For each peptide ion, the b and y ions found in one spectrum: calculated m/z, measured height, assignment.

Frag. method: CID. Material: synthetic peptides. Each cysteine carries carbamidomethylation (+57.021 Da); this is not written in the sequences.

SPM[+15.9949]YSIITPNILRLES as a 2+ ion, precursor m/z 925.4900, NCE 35
1) 332.127|2 = b3
2) 348.177|1 = y3
3) 471.274|1 = y8(2+)
4) 495.191|9 = b4
5) 504.278|8 = y4
6) 578.340|1 = y10(2+)
7) 582.223|6 = b5
8) 617.362|13 = y5
9) 634.882|1 = y11(2+)
10) 678.398|5 = y12(2+)
11) 695.307|13 = b6
12) 730.446|3 = y6
13) 751.905|7 = b13(2+)
14) 808.391|38 = b7
15) 808.447|38 = b14(2+)
16) 833.448|5 = y14(2+)
17) 844.489|3 = y7
18) 872.969|45 = b15(2+)
19) 881.974|7 = y15(2+)
20) 909.439|15 = b8
21) 941.541|96 = y8
22) 1006.491|1 = b9
23) 1042.589|100 = y9
24) 1120.534|1 = b10
25) 1155.673|72 = y10
26) 1233.618|6 = b11
27) 1268.757|22 = y11
28) 1346.702|4 = b12
29) 1355.789|20 = y12
30) 1502.804|3 = b13
31) 1518.853|8 = y13
32) 1615.888|1 = b14
33) 1665.888|2 = y14
34) 1744.930|1 = b15
35) 1762.941|1 = y15

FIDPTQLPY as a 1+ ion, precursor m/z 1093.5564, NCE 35
1) 376.187|1 = b3
2) 392.218|1 = y3
3) 473.239|1 = b4
4) 520.277|1 = y4
5) 574.287|1 = b5
6) 621.324|1 = y5
7) 702.346|18 = b6
8) 718.377|8 = y6
9) 815.430|100 = b7
10) 833.404|3 = y7
11) 912.483|9 = b8

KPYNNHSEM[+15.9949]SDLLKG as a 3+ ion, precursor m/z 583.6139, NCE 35
1) 195.113|1 = b3(2+)
2) 204.134|7 = y2
3) 215.655|1 = y4(2+)
4) 226.155|3 = b2
5) 252.134|1 = b4(2+)
6) 273.168|1 = y5(2+)
7) 309.156|1 = b5(2+)
8) 317.218|3 = y3
9) 377.685|6 = b6(2+)
10) 389.218|1 = b3
11) 390.202|2 = y7(2+)
12) 421.201|6 = b7(2+)
13) 430.302|16 = y4
14) 454.723|2 = y8(2+)
15) 485.723|6 = b8(2+)
16) 498.239|8 = y9(2+)
17) 503.261|3 = b4
18) 545.329|8 = y5
19) 559.240|14 = b9(2+)
20) 602.756|5 = b10(2+)
21) 617.304|2 = b5
22) 623.790|2 = y11(2+)
23) 632.361|5 = y6
24) 660.270|32 = b11(2+)
25) 680.812|3 = y12(2+)
26) 716.812|50 = b12(2+)
27) 754.363|17 = b6
28) 762.343|14 = y13(2+)
29) 773.354|100 = b13(2+)
30) 779.397|19 = y7
31) 810.870|88 = y14(2+)
32) 837.401|1 = b14(2+)
33) 841.395|1 = b7
34) 908.439|6 = y8
35) 970.438|1 = b8
36) 995.471|9 = y9
37) 1117.473|1 = b9
38) 1132.530|1 = y10
39) 1204.505|1 = b10
40) 1319.532|1 = b11
41) 1360.616|1 = y12

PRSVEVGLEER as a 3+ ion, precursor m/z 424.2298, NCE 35
1) 171.100|10 = b3(2+)
2) 175.119|4 = y1
3) 217.106|4 = y3(2+)
4) 220.634|2 = b4(2+)
5) 254.161|1 = b2
6) 273.648|20 = y4(2+)
7) 285.156|31 = b5(2+)
8) 302.158|36 = y5(2+)
9) 304.162|34 = y2
10) 334.690|63 = b6(2+)
11) 341.193|2 = b3
12) 351.693|54 = y6(2+)
13) 363.201|42 = b7(2+)
14) 416.214|10 = y7(2+)
15) 433.204|100 = y3
16) 440.262|7 = b4
17) 465.748|1 = y8(2+)
18) 484.264|25 = b9(2+)
19) 509.264|1 = y9(2+)
20) 546.288|34 = y4
21) 548.785|4 = b10(2+)
22) 569.304|60 = b5
23) 587.315|1 = y10(2+)
24) 603.310|93 = y5
25) 668.373|37 = b6
26) 702.378|12 = y6
27) 725.394|25 = b7
28) 831.421|1 = y7
29) 838.478|2 = b8

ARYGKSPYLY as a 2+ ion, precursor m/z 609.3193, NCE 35
1) 182.081|3 = y1
2) 228.146|6 = b2
3) 288.666|1 = b5(2+)
4) 295.165|15 = y2
5) 332.182|1 = b6(2+)
6) 380.709|2 = b7(2+)
7) 391.209|4 = b3
8) 414.219|2 = y7(2+)
9) 448.230|22 = b4
10) 458.229|2 = y3
11) 462.240|28 = b8(2+)
12) 495.750|14 = y8(2+)
13) 518.782|100 = b9(2+)
14) 555.281|18 = y4
15) 573.801|1 = y9(2+)
16) 576.325|54 = b5
17) 642.313|7 = y5
18) 663.357|23 = b6
19) 760.410|4 = b7
20) 770.408|1 = y6
21) 827.430|2 = y7
22) 923.473|28 = b8
23) 990.493|6 = y8
24) 1036.557|4 = b9

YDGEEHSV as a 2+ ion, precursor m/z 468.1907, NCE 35
1) 205.118|3 = y2
2) 236.114|1 = y4(2+)
3) 279.098|48 = b2
4) 329.146|1 = y6(2+)
5) 336.119|5 = b3
6) 342.177|6 = y3
7) 366.135|1 = b6(2+)
8) 386.659|1 = y7(2+)
9) 409.651|5 = b7(2+)
10) 471.220|1 = y4
11) 594.204|1 = b5
12) 600.262|3 = y5
13) 657.284|100 = y6
14) 731.263|4 = b6
15) 772.311|16 = y7
16) 818.295|2 = b7

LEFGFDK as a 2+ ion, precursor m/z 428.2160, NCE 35
1) 147.113|1 = y1
2) 243.134|41 = b2
3) 262.140|1 = y2
4) 307.153|1 = y5(2+)
5) 390.202|3 = b3
6) 409.208|1 = y3
7) 447.224|1 = b4
8) 466.230|9 = y4
9) 594.292|1 = b5
10) 613.298|100 = y5
11) 709.319|2 = b6
12) 742.341|7 = y6

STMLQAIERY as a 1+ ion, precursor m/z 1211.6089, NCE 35
1) 338.182|6 = y2
2) 433.212|4 = b4
3) 467.225|5 = y3
4) 561.270|5 = b5
5) 580.309|5 = y4
6) 632.307|19 = b6
7) 651.346|11 = y5
8) 745.391|13 = b7
9) 779.405|9 = y6
10) 874.434|6 = b8
11) 892.489|9 = y7
12) 1023.529|10 = y8
13) 1030.535|100 = b9
14) 1124.577|5 = y9

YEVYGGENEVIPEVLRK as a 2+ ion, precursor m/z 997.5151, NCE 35
1) 293.113|2 = b2
2) 303.214|1 = y2
3) 392.182|3 = b3
4) 416.298|2 = y3
5) 477.311|1 = y8(2+)
6) 515.366|6 = y4
7) 555.245|1 = b4
8) 612.266|1 = b5
9) 644.409|1 = y5
10) 663.375|1 = y11(2+)
11) 669.288|1 = b6
12) 691.886|1 = y12(2+)
13) 720.396|6 = y13(2+)
14) 741.462|100 = y6
15) 798.330|4 = b7
16) 801.928|14 = y14(2+)
17) 851.462|19 = y15(2+)
18) 854.546|22 = y7
19) 912.373|2 = b8
20) 915.983|1 = y16(2+)
21) 924.462|1 = b16(2+)
22) 953.614|9 = y8
23) 1041.416|4 = b9
24) 1082.657|4 = y9
25) 1140.484|8 = b10
26) 1196.700|7 = y10
27) 1253.568|17 = b11
28) 1325.742|2 = y11
29) 1350.621|1 = b12
30) 1382.764|4 = y12
31) 1439.785|10 = y13
32) 1479.664|1 = b13
33) 1578.732|1 = b14
34) 1602.849|3 = y14
35) 1691.816|1 = b15
36) 1701.917|1 = y15
37) 1830.960|1 = y16
38) 1847.917|1 = b16